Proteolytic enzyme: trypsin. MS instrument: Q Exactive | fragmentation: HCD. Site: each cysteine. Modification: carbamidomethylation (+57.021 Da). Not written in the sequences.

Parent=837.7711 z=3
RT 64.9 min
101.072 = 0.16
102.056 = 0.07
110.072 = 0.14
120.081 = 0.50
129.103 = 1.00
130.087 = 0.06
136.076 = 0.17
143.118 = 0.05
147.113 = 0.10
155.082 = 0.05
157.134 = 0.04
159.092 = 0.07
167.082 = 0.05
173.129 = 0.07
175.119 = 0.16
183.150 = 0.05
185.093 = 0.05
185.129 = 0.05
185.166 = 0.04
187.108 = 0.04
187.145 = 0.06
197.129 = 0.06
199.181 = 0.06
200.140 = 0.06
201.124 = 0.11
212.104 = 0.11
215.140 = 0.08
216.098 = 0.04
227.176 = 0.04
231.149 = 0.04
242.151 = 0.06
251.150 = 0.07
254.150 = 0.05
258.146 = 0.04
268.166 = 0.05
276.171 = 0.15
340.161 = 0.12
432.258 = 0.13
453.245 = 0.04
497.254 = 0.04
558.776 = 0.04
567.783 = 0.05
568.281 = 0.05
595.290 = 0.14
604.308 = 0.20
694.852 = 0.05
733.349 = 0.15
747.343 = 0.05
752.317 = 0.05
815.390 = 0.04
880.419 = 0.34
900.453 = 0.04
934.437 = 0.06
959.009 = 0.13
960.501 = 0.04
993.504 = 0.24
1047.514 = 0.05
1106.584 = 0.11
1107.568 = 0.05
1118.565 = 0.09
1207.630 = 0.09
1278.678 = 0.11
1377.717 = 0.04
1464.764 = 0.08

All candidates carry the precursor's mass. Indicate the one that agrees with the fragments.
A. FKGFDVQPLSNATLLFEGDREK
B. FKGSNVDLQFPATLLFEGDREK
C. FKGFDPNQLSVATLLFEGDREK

Result: C, FKGFDPNQLSVATLLFEGDREK.

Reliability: high
Peak assignments:
Q immonium	101.07
E immonium	102.06
F immonium	120.08
y1-H2O	129.10
y1-NH3	130.09
y1	147.11
int LS-CO	173.13
int SV	187.11
int TL-CO	187.15
int TL-H2O	197.13
int LL-CO	199.18
int LS	201.12
int PN	212.10
int TL	215.14
int LL	227.18
int QL	242.15
y2-H2O	258.15
b2	276.17
int PNQ	340.16
y3	432.26
int PNQL	453.25
y8^2+	497.25
b10-H2O^2+	558.78
b10^2+	567.78
b10^2+ iso1	568.28
b5	595.29
y5	604.31
b13-NH3^2+	694.85
y6	733.35
y7	880.42
b8	934.44
y17^2+	959.01
y8	993.50
b9	1047.51
y9	1106.58
b20^2+	1118.57
y10	1207.63
y11	1278.68
y13	1464.76